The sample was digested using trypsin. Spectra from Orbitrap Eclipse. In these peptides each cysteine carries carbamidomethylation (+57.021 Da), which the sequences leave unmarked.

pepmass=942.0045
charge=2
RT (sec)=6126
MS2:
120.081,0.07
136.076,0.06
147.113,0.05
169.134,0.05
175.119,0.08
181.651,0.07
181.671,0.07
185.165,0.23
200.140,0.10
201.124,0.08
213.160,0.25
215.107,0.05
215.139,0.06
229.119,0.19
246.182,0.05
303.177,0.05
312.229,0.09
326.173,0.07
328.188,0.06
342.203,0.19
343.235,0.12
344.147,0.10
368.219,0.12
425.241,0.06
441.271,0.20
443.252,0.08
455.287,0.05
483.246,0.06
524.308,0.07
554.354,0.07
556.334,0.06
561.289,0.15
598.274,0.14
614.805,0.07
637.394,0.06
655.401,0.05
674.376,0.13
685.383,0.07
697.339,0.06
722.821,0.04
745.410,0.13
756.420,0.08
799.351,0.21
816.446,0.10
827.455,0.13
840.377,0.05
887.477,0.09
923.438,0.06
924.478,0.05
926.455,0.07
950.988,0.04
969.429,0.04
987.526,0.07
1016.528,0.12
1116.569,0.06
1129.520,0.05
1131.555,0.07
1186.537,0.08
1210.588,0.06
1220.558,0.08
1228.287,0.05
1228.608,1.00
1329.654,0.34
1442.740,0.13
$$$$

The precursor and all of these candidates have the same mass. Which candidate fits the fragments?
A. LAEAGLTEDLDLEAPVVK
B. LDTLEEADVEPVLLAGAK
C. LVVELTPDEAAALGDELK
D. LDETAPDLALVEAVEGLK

Result: C, LVVELTPDEAAALGDELK.

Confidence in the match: 0.99
Peak annotations:
  147.113 y1
  185.165 a2
  201.124 int(VE-CO)
  213.160 b2
  215.139 int(LT)
  229.119 int(VE)
  312.229 b3
  328.188 int(VVE)
  342.203 int(VEL)
  441.271 b4
  443.252 int(VELT)
  554.354 b5
  561.289 y5
  614.805 y12++
  637.394 b6-H2O
  655.401 b6
  674.376 y6
  745.410 y7
  816.446 y8
  887.477 y9
  1016.528 y10
  1131.555 y11
  1210.588 y12-H2O
  1228.608 y12
  1329.654 y13
  1442.740 y14